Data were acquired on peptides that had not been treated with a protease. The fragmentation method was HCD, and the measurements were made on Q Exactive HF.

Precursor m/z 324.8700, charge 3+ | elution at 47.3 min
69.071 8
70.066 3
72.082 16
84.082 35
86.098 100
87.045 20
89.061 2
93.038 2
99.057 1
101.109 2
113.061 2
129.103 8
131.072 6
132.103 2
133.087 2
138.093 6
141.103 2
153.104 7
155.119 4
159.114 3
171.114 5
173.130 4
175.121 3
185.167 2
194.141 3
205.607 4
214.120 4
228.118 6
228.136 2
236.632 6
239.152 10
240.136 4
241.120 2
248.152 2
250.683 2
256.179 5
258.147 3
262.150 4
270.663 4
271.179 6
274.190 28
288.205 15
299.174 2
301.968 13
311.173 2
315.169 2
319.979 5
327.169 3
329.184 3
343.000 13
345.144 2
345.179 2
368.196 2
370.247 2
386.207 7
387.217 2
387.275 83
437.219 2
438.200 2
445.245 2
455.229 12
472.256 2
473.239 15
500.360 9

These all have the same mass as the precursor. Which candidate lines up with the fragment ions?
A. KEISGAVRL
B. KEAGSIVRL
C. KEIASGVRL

B

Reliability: 99%
Fragment assignments: y(1) = 132.103; y(2) = 288.205; y(3) = 387.275; y(3)^2 = 194.141; y(4) = 500.360; y(4)^2 = 250.683; y(7)^3 = 239.152; b(2) = 258.147; b(3) = 329.184; b(4) = 386.207; b(5) = 473.239; y(2)-17 = 271.179; y(3)-17 = 370.247; b(2)-18 = 240.136; b(2)-17 = 241.120; b(3)-18 = 311.173; b(4)-18 = 368.196; b(5)-18 = 455.229; b(5)-18^2 = 228.118; a(1) = 101.109; a(5) = 445.245; int. VR = 256.179; int. EAGS = 345.144; V immonium = 72.082; K-17 immonium = 84.082; L/I immonium = 86.098; b(4) isotope = 387.217